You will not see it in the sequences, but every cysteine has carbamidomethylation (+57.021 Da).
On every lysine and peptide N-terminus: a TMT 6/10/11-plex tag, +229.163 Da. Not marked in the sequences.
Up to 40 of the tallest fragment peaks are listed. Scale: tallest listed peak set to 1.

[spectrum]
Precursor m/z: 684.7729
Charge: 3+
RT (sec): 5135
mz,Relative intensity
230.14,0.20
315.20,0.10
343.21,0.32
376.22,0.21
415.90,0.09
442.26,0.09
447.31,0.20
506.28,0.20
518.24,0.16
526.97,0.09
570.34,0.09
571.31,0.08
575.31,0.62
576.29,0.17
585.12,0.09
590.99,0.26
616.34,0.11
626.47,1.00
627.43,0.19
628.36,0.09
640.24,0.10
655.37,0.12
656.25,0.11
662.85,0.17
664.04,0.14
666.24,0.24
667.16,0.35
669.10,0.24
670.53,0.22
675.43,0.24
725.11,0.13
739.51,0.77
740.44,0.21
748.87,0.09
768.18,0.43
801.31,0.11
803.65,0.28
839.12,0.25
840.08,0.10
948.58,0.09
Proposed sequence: RLAIQLGAQALLGAAK
ID confidence: very strong, 99%
Lower-ranked matches: n/a
Modifications: only the fixed ones
Formula: C87[13C]8H168N24[15N]2O23
Calculated mass: 2051.2985 Da
Share of listed intensity explained: 53%
Backbone bonds with an ion: 8 of 15
Source protein: Pyrroline-5-carboxylate reductase 2 (PYCR2, Q96C36)
Protein positions: 200-215
Protein's organism: Homo sapiens
Order not shown by the fragments: R1-A3, I4-A8
Ion assignments:
m/z 376.22: y1+
m/z 447.31: y2+
m/z 518.24: y3+
m/z 575.31: y4+
m/z 801.31: y6+
m/z 570.34: b3+
m/z 526.97: b8++
m/z 590.99: b9++
m/z 626.47: b10++
m/z 739.51: b12++
m/z 768.18: b13++
m/z 803.65: b14++
m/z 839.12: b15++
m/z 576.29: y4+ M+1

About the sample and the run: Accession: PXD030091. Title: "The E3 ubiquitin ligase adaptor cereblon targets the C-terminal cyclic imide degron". The study covers Homo sapiens and Bos taurus. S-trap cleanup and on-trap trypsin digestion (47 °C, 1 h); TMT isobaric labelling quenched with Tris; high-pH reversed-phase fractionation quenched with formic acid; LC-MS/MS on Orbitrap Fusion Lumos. Conditions of this sample: strain: MM.1S; material: cells. The peptides come from proteins digested with trypsin. Instrument = Orbitrap Fusion Lumos; fragmentation = CID. Fragment masses are of low resolution, good to about 0.5 m/z.